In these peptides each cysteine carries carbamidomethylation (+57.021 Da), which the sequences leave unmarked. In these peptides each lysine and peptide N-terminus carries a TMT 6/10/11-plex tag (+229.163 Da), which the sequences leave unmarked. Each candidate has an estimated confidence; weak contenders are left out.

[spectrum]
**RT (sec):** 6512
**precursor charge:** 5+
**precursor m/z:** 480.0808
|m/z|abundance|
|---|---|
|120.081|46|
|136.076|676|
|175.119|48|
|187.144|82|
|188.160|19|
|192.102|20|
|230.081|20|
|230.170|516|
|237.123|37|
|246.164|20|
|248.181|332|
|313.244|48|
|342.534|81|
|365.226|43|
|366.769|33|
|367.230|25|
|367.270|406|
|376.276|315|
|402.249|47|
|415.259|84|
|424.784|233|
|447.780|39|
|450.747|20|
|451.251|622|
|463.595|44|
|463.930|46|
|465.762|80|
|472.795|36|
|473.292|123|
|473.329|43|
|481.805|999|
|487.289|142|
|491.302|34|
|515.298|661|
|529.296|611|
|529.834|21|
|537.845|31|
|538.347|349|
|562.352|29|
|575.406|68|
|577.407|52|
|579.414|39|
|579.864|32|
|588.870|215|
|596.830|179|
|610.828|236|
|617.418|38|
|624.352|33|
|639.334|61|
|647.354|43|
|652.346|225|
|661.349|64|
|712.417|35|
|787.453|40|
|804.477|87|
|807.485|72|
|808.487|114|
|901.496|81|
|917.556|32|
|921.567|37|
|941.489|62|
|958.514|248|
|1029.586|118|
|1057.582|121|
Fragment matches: y1 +K (376.276); y2++ +K (367.270); y3++ +D (424.784); y4++ +N (481.805); y5++ +L (538.347); y6++ +T (588.870); b4++ (365.226); b6 +GD (901.496); b6++ (451.251); b7 +G (958.514); b8 +V (1057.582); b8++ (529.296); b9++ +Y (610.828); b10++ +T (661.349); y4-H2O++ (472.795); y4-NH3++ (473.292); y5-NH3++ (529.834); y6-H2O++ (579.864); b4-NH3 (712.417); b7-NH3 (941.489); b10-H2O++ (652.346); a8 (1029.586); immonium Y (136.076); tag ion (230.170)
Peptide candidates:
  LRTEGDGVYTLNDKK: 99%
Formula: C97[13C]12H181N24[15N]3O32
Monoisotopic mass: 2395.3680 Da
Precursor mass error: -0.1 ppm
Share of listed intensity explained: 68%
Bonds covered: 10 of 14
Precursor neutral mass: 2395.368 Da
Order taken from the database: L1-E4, G5-D6

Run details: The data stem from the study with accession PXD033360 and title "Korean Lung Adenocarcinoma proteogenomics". Organism of origin: Homo sapiens. The proteins had been digested by trypsin. Fragment spectra were generated by HCD and measured on Q Exactive.